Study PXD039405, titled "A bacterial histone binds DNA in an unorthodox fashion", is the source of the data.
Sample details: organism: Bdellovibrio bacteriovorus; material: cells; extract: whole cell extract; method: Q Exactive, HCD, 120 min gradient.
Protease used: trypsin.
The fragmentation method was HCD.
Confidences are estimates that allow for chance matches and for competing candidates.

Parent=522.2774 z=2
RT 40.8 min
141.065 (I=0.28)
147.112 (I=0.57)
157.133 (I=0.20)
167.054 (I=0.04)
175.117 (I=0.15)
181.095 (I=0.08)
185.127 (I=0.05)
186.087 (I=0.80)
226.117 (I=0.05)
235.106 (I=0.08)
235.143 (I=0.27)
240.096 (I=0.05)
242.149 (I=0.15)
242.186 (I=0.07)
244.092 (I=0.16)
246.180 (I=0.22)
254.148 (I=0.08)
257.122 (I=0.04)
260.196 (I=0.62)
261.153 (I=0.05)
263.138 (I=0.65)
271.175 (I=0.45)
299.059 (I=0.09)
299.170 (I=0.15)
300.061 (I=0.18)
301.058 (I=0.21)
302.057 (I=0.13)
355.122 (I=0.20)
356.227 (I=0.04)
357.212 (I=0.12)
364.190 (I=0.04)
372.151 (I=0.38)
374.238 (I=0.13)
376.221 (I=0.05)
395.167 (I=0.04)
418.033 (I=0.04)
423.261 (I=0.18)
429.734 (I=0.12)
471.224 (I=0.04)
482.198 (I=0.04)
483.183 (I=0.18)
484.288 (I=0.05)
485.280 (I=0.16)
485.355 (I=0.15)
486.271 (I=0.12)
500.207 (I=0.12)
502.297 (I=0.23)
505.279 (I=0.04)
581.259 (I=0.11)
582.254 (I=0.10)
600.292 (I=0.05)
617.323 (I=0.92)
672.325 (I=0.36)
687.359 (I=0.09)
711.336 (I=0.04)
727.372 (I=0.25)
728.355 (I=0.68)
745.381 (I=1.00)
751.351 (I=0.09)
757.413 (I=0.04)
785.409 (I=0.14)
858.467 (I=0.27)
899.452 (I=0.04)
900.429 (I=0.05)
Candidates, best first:
1. GGALQDQQVK | very strong, 99%
Modified residues: none
Elemental formula: C43H74N14O16
Precursor error: -0.5 ppm
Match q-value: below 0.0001
Observed mass: 1042.540 Da
Ion assignments:
mz,ion
147.112,y1
157.133,internal-AL-CO
185.127,internal-AL
186.087,b3
242.149,internal-LQ
244.092,internal-QD
246.180,y2
257.122,internal-QQ
271.175,a4
299.170,b4
356.227,y3-H2O
357.212,y3-NH3
364.190,y6-H2O^2
372.151,internal-QDQ
374.238,y3
429.734,y7^2
484.288,y4-H2O
500.207,internal-QDQQ
502.297,y4
600.292,y5-NH3
617.323,y5
727.372,y6-H2O
728.355,y6-NH3
745.381,y6
858.467,y7